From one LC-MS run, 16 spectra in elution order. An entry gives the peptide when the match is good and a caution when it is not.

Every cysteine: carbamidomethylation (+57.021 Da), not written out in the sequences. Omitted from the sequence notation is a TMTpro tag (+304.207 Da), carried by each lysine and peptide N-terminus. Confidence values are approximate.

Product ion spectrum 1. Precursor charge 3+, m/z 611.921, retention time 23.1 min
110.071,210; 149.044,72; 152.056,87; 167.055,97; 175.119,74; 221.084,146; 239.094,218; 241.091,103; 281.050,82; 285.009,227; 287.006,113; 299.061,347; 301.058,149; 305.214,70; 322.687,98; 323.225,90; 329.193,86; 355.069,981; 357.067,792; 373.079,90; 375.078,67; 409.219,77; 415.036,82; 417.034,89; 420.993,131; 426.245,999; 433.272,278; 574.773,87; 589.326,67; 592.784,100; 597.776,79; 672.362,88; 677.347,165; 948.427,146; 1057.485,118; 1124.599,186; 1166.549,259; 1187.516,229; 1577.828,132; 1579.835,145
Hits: {"QS[Phospho]STDS[Phospho]SGGHPGPR": "unlikely", "QS[Phospho]STDSS[Phospho]GGHPGPR": "unlikely", "QSS[Phospho]TDS[Phospho]SGGHPGPR": "unlikely", "QSS[Phospho]TDSS[Phospho]GGHPGPR": "unlikely"}
Too few site-determining ions to place the modification firmly.
Fragment matches (first sequence):
mz,ion
110.071,imm(H)
175.119,y1
305.214,cleaved tag
329.193,y3
409.219,y4-NH3
426.245,y4
433.272,b1
589.326,b3-H3PO4
677.347,y7
948.427,y10-H3PO4

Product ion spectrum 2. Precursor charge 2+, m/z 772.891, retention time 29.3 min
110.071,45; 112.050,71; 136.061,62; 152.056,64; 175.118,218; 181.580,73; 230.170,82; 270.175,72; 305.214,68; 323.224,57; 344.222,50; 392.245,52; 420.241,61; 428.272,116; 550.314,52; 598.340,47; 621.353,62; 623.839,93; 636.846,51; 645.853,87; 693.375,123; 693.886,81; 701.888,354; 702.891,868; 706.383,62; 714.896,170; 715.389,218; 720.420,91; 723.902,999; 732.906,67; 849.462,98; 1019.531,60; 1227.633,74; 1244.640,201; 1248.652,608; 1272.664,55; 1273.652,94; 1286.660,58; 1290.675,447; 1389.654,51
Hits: {"SSAAVETS[Phospho]PRR": "probable", "SSAAVET[Phospho]SPRR": "unlikely"}
Too few site-determining ions to place the modification firmly.
Formula: C54[13C]7H107N18[15N]2O24P
Monoisotopic mass: 1543.7680 Da
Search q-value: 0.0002
Fragment matches (first sequence):
mz,ion
175.118,y1
305.214,cleaved tag
392.245,b1
428.272,y3
550.314,b3
598.340,y5-H3PO4
621.353,b4
636.846,b10-H3PO4++
720.420,b5
723.902,p-H3PO4++
849.462,b6
1019.531,b8-H3PO4

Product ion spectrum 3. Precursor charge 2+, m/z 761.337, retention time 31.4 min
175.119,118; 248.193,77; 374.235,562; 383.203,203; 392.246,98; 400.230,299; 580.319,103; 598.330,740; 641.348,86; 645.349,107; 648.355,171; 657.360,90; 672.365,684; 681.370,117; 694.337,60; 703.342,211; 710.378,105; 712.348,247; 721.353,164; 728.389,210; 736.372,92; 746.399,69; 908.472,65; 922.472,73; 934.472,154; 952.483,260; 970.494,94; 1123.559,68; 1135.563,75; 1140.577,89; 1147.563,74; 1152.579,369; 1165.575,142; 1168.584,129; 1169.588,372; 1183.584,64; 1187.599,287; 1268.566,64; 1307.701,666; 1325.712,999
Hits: {"S[Phospho]PTSS[Phospho]PTPQR": "likely", "S[Phospho]PTSSPT[Phospho]PQR": "unlikely", "S[Phospho]PTS[Phospho]SPTPQR": "unlikely"}
Too few site-determining ions to place the modification firmly.
Fragment matches (first sequence):
mz,ion
175.119,y1
383.203,y3-NH3
400.230,y3
580.319,y5-H2O
598.330,y5
712.348,p-H3PO4++
952.483,y9-H3PO4

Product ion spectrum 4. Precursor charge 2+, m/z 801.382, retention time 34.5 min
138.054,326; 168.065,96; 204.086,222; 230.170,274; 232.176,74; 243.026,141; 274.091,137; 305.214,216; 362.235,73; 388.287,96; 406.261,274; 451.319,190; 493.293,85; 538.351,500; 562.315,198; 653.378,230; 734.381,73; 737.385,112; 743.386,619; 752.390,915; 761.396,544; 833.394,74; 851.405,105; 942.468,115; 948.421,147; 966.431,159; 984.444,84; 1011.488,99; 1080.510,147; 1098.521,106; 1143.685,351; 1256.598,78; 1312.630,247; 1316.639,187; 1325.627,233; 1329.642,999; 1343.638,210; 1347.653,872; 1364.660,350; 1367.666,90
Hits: {"TSS[Phospho]SSDDSK": "probable"}
Formula: C49[13C]14H107N12[15N]4O29P
Monoisotopic mass: 1600.7479 Da
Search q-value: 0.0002
Fragment matches:
mz,ion
305.214,cleaved tag
406.261,b1
451.319,y1
493.293,b2
538.351,y2
562.315,b3-H3PO4
653.378,y3
752.390,p-H3PO4++
851.405,b6-H3PO4
942.468,y6
966.431,b7-H3PO4
1011.488,y7-H3PO4
1098.521,y8-H3PO4

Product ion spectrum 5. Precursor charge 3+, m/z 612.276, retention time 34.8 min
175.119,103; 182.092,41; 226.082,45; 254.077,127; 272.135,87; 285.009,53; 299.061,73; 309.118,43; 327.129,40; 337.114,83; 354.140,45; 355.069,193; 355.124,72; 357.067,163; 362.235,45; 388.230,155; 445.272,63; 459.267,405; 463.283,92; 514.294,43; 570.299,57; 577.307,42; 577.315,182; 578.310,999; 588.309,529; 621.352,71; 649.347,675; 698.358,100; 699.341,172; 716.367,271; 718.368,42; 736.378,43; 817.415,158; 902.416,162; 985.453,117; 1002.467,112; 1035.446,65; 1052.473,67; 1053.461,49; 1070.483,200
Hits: {"GTDASS[Phospho]DTQEAVNR": "probable"}
Formula: C63[13C]7H117N20[15N]2O33P
Monoisotopic mass: 1833.8067 Da
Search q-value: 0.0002
Fragment matches:
mz,ion
175.119,y1
272.135,y2-NH3
362.235,b1
388.230,y3
445.272,b2-H2O
459.267,y4
463.283,b2
570.299,y5-H2O
578.310,b3
588.309,y5
621.352,a4
649.347,b4
698.358,y6-H2O
699.341,y6-NH3
716.367,y6
718.368,b5-H2O
736.378,b5
817.415,y7

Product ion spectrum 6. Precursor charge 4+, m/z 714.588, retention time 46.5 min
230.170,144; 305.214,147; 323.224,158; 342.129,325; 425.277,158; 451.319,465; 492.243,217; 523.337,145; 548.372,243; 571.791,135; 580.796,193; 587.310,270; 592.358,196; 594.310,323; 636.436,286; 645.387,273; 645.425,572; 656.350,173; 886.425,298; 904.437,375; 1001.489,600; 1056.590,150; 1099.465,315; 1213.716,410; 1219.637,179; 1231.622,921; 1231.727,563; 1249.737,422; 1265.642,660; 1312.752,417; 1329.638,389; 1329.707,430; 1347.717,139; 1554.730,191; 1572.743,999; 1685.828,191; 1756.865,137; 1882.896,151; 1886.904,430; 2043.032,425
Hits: {"HSLSSESQAPEDIAPPGSS[Phospho]PHANR": "likely", "HSLSSESQAPEDIAPPGS[Phospho]SPHANR": "unlikely"}
Too few site-determining ions to place the modification firmly.
Fragment matches (first sequence):
mz,ion
305.214,cleaved tag
342.129,internal PED
571.791,b8-H2O++
580.796,b8++
594.310,y5
904.437,y9-H3PO4
1001.489,y10-H3PO4
1099.465,y10
1231.622,b9
1554.730,b12-H2O
1572.743,b12
1685.828,b13
1756.865,b14

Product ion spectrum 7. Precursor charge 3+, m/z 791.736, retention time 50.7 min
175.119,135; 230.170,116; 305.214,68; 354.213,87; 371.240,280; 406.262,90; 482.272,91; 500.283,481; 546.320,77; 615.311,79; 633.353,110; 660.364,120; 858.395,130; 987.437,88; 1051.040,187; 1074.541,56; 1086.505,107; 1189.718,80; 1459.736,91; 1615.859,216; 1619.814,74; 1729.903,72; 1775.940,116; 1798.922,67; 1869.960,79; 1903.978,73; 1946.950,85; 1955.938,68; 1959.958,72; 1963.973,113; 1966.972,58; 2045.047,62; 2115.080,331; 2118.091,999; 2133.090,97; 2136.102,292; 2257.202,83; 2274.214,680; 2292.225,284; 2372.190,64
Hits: {"TAS[Phospho]NPKVENEDEPVR": "confident"}
Formula: C85[13C]14H164N23[15N]4O37P
Monoisotopic mass: 2372.1870 Da
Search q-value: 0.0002
Fragment matches:
mz,ion
175.119,y1
305.214,cleaved tag
354.213,y3-NH3
371.240,y3
406.262,b1
482.272,y4-H2O
500.283,y4
546.320,b3-H3PO4
615.311,y5
660.364,b4-H3PO4
858.395,y7
987.437,y8
1086.505,y9
1189.718,b6-H3PO4
1615.859,y11
1729.903,y12
1775.940,b11-H3PO4
1798.922,y13-H3PO4
1869.960,y14-H3PO4

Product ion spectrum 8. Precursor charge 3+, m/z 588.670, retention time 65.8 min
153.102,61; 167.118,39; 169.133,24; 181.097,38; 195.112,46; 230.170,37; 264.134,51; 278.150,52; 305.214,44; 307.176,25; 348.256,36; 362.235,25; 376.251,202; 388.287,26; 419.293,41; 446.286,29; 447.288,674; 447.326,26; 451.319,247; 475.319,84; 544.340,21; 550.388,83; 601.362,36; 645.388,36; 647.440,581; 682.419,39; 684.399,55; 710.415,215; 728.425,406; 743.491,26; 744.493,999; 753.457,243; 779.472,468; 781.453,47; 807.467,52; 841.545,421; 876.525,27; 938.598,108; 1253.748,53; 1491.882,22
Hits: {"AAPTT[Phospho]PPPPVK": "confident"}
Formula: C66[13C]14H133N14[15N]4O23P
Monoisotopic mass: 1762.9880 Da
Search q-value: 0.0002
Fragment matches:
mz,ion
167.118,internal PP-CO
195.112,internal PP
305.214,cleaved tag
348.256,a1
376.251,b1
419.293,a2
447.288,b2
451.319,y1
544.340,b3
550.388,y2
645.388,b4
647.440,y3
728.425,b5-H3PO4
744.493,y4
841.545,y5
938.598,y6

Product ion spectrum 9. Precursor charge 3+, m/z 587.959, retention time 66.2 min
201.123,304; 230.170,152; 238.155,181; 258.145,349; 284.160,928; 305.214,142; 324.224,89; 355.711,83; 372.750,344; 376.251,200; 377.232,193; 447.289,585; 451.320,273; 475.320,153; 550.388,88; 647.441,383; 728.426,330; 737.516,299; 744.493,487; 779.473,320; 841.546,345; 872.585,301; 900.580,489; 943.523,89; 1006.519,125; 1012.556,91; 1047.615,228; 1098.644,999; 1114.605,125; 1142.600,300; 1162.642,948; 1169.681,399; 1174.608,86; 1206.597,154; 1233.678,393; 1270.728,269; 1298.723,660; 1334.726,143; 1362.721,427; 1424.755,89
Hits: {"KYM[Oxidation]DAETS[Phospho]L": "probable"}
Formula: C61[13C]14H123N12[15N]4O27PS
Monoisotopic mass: 1760.8553 Da
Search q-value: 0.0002
Fragment matches:
mz,ion
201.123,y2-H3PO4
305.214,cleaved tag
737.516,b1
872.585,a2
900.580,b2
1047.615,b3
1098.644,b4-CH4SO
1162.642,b4
1169.681,b5-CH4SO
1233.678,b5
1298.723,b6-CH4SO
1334.726,a6
1362.721,b6

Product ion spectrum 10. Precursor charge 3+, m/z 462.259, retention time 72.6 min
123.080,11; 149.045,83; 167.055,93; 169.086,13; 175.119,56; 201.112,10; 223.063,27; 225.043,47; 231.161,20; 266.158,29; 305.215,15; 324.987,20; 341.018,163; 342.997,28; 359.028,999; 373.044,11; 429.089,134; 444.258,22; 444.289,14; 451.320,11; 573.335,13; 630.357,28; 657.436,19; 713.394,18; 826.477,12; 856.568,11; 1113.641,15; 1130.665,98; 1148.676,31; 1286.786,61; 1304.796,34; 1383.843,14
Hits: {"RLT[Phospho]GGLLDR": "probable"}
Formula: C50[13C]7H103N16[15N]2O19P
Monoisotopic mass: 1383.7560 Da
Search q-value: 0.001
Fragment matches:
mz,ion
175.119,y1
231.161,b1++
305.215,cleaved tag
573.335,y5
630.357,y6
657.436,b3-H3PO4
713.394,y7-H3PO4
826.477,y8-H3PO4

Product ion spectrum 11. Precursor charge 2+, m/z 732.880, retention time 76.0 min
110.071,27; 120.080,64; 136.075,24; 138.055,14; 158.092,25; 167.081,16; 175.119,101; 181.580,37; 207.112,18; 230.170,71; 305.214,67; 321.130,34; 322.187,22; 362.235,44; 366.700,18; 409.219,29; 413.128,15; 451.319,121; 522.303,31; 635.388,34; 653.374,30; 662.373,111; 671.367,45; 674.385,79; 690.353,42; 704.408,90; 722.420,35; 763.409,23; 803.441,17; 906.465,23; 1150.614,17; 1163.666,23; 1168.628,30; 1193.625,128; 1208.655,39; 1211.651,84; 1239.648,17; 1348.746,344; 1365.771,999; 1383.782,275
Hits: {"RSDS[Phospho]LLSFR": "possible", "RS[Phospho]DSLLSFR": "possible"}
Too few site-determining ions to place the modification firmly.
Fragment matches (first sequence):
mz,ion
120.080,imm(F)
158.092,y1-NH3
175.119,y1
305.214,cleaved tag
322.187,y2
366.700,b4-H3PO4++
409.219,y3
522.303,y4
635.388,y5
704.408,y6-H3PO4
906.465,y8-H3PO4

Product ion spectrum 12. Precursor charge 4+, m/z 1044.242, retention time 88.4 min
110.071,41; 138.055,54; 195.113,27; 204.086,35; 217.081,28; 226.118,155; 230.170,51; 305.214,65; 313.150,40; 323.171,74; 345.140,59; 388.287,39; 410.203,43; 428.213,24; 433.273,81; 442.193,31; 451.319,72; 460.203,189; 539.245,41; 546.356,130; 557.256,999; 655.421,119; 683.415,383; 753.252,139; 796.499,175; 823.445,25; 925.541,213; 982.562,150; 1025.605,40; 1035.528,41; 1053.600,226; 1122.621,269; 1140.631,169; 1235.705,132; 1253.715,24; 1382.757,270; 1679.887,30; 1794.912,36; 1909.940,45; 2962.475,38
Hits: {"QLHIEGASLELS[Phospho]DDDTESKTSDVNDTQPPQSE": "probable"}
Formula: C158[13C]14H276N41[15N]4O72P
Monoisotopic mass: 4172.9408 Da
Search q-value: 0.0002
Fragment matches:
mz,ion
110.071,imm(H)
195.113,internal PP
217.081,y2-H2O
226.118,internal QP
305.214,cleaved tag
313.150,internal PQS
323.171,internal QPP
345.140,y3-H2O
410.203,internal PPQS
433.273,b1
442.193,y4-H2O
460.203,y4
539.245,y5-H2O
546.356,b2
557.256,y5
655.421,a3
683.415,b3
796.499,b4
925.541,b5
982.562,b6
1025.605,a7
1053.600,b7
1122.621,b8-H2O
1140.631,b8
1235.705,b9-H2O
1253.715,b9
1382.757,b10
1679.887,b13-H3PO4
1794.912,b14-H3PO4
1909.940,b15-H3PO4
2962.475,b22-H3PO4

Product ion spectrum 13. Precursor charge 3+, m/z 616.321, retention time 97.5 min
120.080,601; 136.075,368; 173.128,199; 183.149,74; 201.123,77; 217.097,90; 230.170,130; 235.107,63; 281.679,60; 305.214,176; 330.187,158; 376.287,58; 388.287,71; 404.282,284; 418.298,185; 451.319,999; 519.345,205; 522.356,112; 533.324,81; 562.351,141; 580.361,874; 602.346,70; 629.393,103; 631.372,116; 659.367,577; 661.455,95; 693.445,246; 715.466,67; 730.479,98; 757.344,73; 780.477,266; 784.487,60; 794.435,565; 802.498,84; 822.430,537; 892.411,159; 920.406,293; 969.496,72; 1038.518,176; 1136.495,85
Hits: {"VES[Phospho]GYFSLEK": "confident"}
Formula: C69[13C]14H130N13[15N]4O27P
Monoisotopic mass: 1845.9411 Da
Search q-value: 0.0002
Fragment matches:
mz,ion
120.080,imm(F)
136.075,imm(Y)
173.128,internal SL-CO
201.123,internal SL
217.097,internal FS-H2O
235.107,internal FS
281.679,y2-H2O++
305.214,cleaved tag
376.287,a1
404.282,b1
451.319,y1
533.324,b2
562.351,y2-H2O
580.361,y2
602.346,b3-H3PO4
659.367,b4-H3PO4
693.445,y3
757.344,b4
780.477,y4
822.430,b5-H3PO4
892.411,a5
920.406,b5
969.496,b6-H3PO4
1136.495,b7-H2O

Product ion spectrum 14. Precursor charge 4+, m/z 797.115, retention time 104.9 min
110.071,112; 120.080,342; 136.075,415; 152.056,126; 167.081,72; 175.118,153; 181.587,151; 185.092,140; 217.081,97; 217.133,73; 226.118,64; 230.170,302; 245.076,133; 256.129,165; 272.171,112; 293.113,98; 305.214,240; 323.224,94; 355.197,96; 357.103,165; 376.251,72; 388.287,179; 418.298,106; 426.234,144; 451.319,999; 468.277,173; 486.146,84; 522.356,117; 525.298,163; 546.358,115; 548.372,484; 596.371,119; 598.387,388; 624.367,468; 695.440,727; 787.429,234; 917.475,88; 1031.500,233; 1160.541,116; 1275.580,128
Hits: {"YGVYEDENYEVGS[Phospho]DDEEIPFK": "possible", "YGVYEDENY[Phospho]EVGSDDEEIPFK": "unlikely"}
Too few site-determining ions to place the modification firmly.
Fragment matches (first sequence):
mz,ion
120.080,imm(F)
136.075,imm(Y)
217.081,internal ED-CO
245.076,internal ED
293.113,internal YE
305.214,cleaved tag
451.319,y1
468.277,b1
525.298,b2
596.371,a3
598.387,y2
624.367,b3
695.440,y3
787.429,b4
1031.500,b6
1160.541,b7

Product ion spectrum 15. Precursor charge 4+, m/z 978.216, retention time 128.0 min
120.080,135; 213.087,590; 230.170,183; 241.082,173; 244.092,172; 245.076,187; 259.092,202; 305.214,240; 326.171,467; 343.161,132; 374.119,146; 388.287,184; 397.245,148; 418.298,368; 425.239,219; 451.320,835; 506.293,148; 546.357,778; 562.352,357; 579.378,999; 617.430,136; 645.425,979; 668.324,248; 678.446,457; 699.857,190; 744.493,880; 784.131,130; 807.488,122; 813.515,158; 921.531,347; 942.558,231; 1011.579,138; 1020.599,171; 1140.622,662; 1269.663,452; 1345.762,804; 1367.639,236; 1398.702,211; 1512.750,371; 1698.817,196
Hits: {"LQVVS[Phospho]ES[Phospho]EEEGGADEEEALVPDIVNEVQK": "confident"}
Formula: C148[13C]14H265N35[15N]4O67P2
Monoisotopic mass: 3908.8354 Da
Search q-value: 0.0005
Fragment matches:
mz,ion
213.087,internal PD
241.082,internal EE-H2O
244.092,internal NE
245.076,internal DE
259.092,internal EE
305.214,cleaved tag
326.171,internal PDI
343.161,internal VNE
374.119,internal DEE
418.298,b1
425.239,internal LVPD
451.320,y1
546.357,b2
562.352,y2-NH3
579.378,y2
617.430,a3
645.425,b3
668.324,internal PDIVNE
678.446,y3
744.493,b4
807.488,y4
813.515,b5-H3PO4
921.531,y5
942.558,b6-H3PO4
1020.599,y6
1345.762,y9
1367.639,b9-H3PO4

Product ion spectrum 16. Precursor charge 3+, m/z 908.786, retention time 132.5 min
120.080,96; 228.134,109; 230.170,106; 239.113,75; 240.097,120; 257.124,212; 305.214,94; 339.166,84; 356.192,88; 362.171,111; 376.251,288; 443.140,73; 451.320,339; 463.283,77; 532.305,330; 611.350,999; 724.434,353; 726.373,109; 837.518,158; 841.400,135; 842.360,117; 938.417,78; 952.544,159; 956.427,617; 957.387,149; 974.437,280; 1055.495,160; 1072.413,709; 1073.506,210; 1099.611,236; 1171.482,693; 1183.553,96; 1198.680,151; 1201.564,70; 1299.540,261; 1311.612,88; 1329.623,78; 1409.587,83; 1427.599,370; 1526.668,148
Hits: {"ASS[Phospho]PDDDVQQVVFDLICK": "confident"}
Formula: C103[13C]14H189N24[15N]4O41PS
Monoisotopic mass: 2723.3374 Da
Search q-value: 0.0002
Fragment matches:
mz,ion
120.080,imm(F)
228.134,internal VQ
257.124,internal QQ
305.214,cleaved tag
356.192,internal VQQ
362.171,internal VFD
376.251,b1
443.140,internal PDDD
451.320,y1
463.283,b2
532.305,b3-H3PO4
611.350,y2
724.434,y3
837.518,y4
842.360,b5
952.544,y5
957.387,b6
974.437,b7-H3PO4
1072.413,b7
1073.506,b8-H3PO4
1099.611,y6
1171.482,b8
1198.680,y7
1201.564,b9-H3PO4
1299.540,b9
1329.623,b10-H3PO4
1409.587,b10-H2O
1427.599,b10
1526.668,b11

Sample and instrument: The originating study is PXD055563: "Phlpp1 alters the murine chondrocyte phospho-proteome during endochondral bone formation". Sample: Mus musculus. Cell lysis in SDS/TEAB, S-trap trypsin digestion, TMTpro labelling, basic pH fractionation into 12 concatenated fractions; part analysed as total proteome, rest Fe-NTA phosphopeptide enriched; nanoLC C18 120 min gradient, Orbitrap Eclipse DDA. Sample conditions: material: chondrocytes; extract: phosphopeptide enriched (Fe-NTA); fraction: 11. The proteins underwent trypsin digestion.